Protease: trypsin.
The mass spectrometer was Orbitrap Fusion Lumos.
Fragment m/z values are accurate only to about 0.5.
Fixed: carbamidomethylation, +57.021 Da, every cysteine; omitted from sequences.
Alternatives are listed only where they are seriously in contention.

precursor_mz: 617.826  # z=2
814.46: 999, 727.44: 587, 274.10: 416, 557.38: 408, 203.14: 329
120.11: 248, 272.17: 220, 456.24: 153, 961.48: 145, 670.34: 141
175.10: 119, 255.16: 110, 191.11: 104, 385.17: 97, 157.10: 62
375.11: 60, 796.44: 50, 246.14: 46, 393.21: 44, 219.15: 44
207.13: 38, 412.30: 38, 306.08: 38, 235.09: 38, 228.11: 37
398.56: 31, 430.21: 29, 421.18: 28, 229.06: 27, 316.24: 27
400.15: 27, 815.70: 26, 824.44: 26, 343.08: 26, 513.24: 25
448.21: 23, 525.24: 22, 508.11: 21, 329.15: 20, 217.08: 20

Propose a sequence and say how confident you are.
* SDAFSGLTALPR, 99%

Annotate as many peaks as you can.
y8 at 814.46, y7 at 727.44, b3 at 274.10, y5 at 557.38, b2 at 203.14, immonium F at 120.11, y2 at 272.17, y4 at 456.24, y9 at 961.48, y6 at 670.34, y1 or a2 at 175.10, y2-NH3 at 255.16, y3 at 385.17, y1-H2O at 157.10, y8-H2O at 796.44, a3 at 246.14, a4 at 393.21, b4 at 421.18, b5 at 508.11

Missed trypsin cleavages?
Missed cleavages: none.

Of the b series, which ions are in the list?
b2, b3, b4 and b5.